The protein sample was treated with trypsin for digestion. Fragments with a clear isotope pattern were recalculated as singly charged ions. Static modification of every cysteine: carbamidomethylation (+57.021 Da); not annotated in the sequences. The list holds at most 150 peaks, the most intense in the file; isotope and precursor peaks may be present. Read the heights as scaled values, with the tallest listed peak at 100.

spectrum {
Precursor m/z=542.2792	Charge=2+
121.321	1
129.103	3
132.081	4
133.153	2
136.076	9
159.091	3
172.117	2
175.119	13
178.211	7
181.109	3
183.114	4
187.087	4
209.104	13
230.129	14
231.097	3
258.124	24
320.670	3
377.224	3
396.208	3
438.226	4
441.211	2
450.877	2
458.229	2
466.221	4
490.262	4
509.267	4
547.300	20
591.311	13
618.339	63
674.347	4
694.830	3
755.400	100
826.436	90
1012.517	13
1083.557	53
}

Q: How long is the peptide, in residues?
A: Length: 9 residues.

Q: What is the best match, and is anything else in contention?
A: AWAHAMQLR (0.99)

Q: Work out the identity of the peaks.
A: 175.119 is y(1), 547.300 is y(4), 618.339 is y(5), 755.400 is y(6), 826.436 is y(7), 1012.517 is y(8), 258.124 is b(2), 466.221 is b(4), 230.129 is a(2), 438.226 is a(4), 1083.557 is prec, 181.109 is internal AH-CO, 209.104 is internal AH, 159.091 is imm(W)